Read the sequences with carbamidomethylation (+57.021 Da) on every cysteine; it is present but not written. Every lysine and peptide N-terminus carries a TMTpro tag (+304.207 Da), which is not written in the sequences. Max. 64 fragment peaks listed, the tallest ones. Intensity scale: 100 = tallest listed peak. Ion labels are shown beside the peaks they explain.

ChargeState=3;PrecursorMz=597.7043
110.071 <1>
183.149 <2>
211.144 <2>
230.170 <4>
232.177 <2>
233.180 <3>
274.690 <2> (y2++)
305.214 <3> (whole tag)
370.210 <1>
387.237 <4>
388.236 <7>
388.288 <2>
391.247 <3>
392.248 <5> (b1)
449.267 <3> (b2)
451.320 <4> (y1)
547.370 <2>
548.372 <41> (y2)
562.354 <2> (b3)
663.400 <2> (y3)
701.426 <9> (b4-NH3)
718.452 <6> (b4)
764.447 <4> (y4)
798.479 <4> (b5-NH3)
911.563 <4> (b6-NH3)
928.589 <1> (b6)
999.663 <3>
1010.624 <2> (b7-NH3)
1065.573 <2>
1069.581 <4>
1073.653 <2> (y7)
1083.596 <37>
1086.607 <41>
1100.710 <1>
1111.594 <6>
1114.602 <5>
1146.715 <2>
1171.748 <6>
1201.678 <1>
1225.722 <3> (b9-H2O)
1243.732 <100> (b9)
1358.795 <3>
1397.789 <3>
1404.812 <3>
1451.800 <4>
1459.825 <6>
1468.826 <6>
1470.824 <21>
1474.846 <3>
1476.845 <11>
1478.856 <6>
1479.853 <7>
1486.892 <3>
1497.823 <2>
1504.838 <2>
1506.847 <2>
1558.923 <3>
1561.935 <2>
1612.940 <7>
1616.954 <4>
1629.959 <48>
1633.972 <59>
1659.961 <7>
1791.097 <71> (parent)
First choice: SGIRPLVTDPK [99%]
Error: -0.0 ppm; Matched intensity: 43%; Backbone bonds with an ion: 9 of 10; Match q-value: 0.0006; Precursor neutral mass: 1790.091 Da; Cleavage: one end was not made by the enzyme; Order not fixed by the main ion series: P5-L6

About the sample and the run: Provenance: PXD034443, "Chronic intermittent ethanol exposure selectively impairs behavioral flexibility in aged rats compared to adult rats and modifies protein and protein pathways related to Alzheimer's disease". Sample species: Rattus norvegicus. Sample details: material: hippocampus; time: aged (70 weeks old at start); tmt mix: ethanol gavage and water gavage rats; fraction: 11. The proteins were cleaved with trypsin. Measurements were performed with Q Exactive HF as the instrument.